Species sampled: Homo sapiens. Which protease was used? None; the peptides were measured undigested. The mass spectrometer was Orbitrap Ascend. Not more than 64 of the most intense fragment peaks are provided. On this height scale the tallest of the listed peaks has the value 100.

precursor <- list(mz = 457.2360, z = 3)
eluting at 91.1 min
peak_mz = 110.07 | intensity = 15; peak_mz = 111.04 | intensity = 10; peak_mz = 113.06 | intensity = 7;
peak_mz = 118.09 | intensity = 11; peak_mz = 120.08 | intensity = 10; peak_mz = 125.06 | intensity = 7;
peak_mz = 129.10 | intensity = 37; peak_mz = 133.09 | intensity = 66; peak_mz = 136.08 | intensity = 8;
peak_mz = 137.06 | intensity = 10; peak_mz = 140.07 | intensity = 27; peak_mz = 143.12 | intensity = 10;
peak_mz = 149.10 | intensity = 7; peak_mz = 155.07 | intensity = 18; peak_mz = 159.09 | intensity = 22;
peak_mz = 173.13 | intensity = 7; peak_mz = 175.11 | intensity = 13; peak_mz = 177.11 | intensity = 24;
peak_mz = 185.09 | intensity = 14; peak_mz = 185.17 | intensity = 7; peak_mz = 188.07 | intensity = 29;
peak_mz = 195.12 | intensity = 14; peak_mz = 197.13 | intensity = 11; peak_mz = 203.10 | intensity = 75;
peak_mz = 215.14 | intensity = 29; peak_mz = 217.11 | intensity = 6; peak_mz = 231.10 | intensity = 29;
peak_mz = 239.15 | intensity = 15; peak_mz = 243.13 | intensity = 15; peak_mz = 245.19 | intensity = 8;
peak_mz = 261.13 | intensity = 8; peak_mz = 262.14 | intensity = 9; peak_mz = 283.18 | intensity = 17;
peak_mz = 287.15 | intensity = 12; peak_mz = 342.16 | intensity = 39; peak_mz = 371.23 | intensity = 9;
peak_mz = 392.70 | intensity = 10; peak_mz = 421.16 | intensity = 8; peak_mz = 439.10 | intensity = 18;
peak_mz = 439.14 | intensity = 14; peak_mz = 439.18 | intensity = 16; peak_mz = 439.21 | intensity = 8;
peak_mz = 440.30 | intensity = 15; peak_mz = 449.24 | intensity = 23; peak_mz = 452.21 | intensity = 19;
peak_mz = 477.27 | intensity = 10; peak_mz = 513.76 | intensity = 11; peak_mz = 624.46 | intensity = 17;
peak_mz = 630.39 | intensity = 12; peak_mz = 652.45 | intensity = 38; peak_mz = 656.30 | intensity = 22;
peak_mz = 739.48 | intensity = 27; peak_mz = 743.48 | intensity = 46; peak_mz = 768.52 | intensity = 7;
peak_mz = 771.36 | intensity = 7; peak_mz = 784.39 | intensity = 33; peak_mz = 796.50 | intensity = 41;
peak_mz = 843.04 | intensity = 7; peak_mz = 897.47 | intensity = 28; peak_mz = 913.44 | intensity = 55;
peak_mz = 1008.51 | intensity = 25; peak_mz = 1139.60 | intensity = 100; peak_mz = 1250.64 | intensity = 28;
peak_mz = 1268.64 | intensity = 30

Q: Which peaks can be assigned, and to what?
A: H immonium at 110.07, W immonium at 159.09, a2 at 203.10, b2 at 231.10, y2 at 342.16, internal ELK at 371.23, y5++ at 392.70, y6++ at 449.24, y3-H2O at 452.21, y7++ at 513.76, y4 at 656.30, y5 at 784.39, y6 at 897.47, y7-H2O at 1008.51, y8 at 1139.60, y9-H2O at 1250.64, y9 at 1268.64

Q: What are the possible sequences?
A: TELELKWQHW
Confidence: 99%